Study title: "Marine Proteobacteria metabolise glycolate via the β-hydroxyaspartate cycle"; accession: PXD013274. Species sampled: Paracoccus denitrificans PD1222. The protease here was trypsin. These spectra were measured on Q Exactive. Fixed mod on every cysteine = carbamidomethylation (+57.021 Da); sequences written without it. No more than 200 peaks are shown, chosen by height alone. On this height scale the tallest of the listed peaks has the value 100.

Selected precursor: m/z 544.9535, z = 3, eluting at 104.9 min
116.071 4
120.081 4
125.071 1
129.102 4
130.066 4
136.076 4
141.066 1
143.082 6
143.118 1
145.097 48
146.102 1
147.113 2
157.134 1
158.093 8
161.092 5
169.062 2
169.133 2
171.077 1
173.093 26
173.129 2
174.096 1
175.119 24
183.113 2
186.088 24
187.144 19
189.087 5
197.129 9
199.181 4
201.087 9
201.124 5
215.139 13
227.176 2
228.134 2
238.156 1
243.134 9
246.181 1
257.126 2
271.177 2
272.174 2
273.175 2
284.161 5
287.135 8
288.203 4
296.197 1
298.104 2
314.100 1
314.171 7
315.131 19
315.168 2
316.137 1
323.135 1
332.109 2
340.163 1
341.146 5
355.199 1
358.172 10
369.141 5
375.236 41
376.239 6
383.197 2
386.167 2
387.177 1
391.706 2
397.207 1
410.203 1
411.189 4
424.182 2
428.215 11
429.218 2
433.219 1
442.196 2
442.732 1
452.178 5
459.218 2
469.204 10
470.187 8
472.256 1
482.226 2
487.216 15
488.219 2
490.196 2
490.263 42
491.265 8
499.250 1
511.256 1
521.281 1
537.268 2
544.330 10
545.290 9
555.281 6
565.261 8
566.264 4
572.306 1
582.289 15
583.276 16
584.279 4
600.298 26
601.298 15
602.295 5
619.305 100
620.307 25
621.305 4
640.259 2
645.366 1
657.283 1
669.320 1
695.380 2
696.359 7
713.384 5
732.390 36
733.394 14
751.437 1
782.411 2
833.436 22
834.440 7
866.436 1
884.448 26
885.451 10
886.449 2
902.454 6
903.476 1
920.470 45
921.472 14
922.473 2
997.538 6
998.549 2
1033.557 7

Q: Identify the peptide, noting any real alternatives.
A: TANAELISTIEDSLR
Match confidence: 99%

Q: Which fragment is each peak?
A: y1 (175.119), y2 (288.203), y3 (375.236), y4 (490.263), y5 (619.305), y6 (732.390), y7 (833.436), y8 (920.470), y9 (1033.557), b2 (173.093), b3 (287.135), b4 (358.172), b5 (487.216), b6 (600.298), b7 (713.384), y1-NH3 (158.093), y2-NH3 (271.177), y4-H2O (472.256), y8-H2O (902.454), b4-H2O (340.163), b4-NH3 (341.146), b5-H2O (469.204), b5-NH3 (470.187), b6-H2O (582.289), b6-NH3 (583.276), b7-H2O (695.380), b7-NH3 (696.359), b8-H2O (782.411), a2 (145.097), a5 (459.218), a6 (572.306), int. ST-CO (161.092), int. ST-H2O (171.077), int. IS-CO (173.129), int. IS-H2O (183.113), int. AN (186.088), int. TI-CO (187.144), int. ST (189.087), int. TI-H2O (197.129), int. LI-CO (199.181), int. AE (201.087), int. IS (201.124), int. TI (215.139), int. LI (227.176), int. EL (243.134), int. ANA (257.126), int. EDS-H2O (314.100), int. AEL (314.171), int. NAE (315.131), int. EDS (332.109), int. ANAE (386.167), int. NAEL (428.215), a2 M+1 (146.102), b2 M+1 (174.096), int. NAE M+1 (316.137), y3 M+1 (376.239), int. NAEL M+1 (429.218), b5 M+1 (488.219), y4 M+1 (491.265), b6-NH3 M+1 (584.279), b6 M+1 (601.298), y5 M+1 (620.307), y5 M+2 (621.305), y6 M+1 (733.394), y7 M+1 (834.440), y8 M+1 (921.472), y8 M+2 (922.473)

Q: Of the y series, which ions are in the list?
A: y1, y2, y3, y4, y5, y6, y7, y8 and y9.